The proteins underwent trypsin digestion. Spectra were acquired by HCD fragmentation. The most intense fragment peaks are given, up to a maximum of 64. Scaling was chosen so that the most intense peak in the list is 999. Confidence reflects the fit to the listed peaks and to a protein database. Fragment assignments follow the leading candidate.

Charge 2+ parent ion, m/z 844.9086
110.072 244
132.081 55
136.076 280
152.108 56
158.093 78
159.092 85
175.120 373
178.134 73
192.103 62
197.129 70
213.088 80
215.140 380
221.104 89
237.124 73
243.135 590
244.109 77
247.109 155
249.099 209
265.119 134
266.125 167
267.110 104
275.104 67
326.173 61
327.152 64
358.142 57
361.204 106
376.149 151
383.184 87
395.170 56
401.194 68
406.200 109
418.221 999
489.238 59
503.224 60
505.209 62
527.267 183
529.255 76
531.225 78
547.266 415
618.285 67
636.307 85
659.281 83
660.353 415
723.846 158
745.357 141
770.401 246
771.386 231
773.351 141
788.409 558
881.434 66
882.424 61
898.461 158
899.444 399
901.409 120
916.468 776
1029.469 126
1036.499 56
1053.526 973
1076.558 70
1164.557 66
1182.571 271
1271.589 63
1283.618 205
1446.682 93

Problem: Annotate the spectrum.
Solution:
110.072  imm. H
136.076  imm. Y
158.093  y1-17
159.092  imm. W
175.120  y1
215.140  a2
237.124  int YT-28
243.135  b2
244.109  int GW
247.109  int YT-18
249.099  int EH-18
265.119  int YT
266.125  int HQ
267.110  int EH
361.204  y2
395.170  int EHQ
401.194  y3-17
406.200  b3
418.221  y3
489.238  b4-18
527.267  y8^2
529.255  y4-18
531.225  int YTEH
547.266  y4
618.285  b5-18
636.307  b10^2
660.353  y5
723.846  y11^2
745.357  a6
770.401  y6-18
771.386  y6-17
773.351  b6
788.409  y6
898.461  y7-18
899.444  y7-17
901.409  b7
916.468  y7
1029.469  b8
1036.499  y8-17
1053.526  y8
1164.557  y9-18
1182.571  y9
1271.589  b10
1283.618  y10
1446.682  y11

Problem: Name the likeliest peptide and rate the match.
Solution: LQ[Deamidated]YTEHQQLEGWR
Posterior probability: 0.99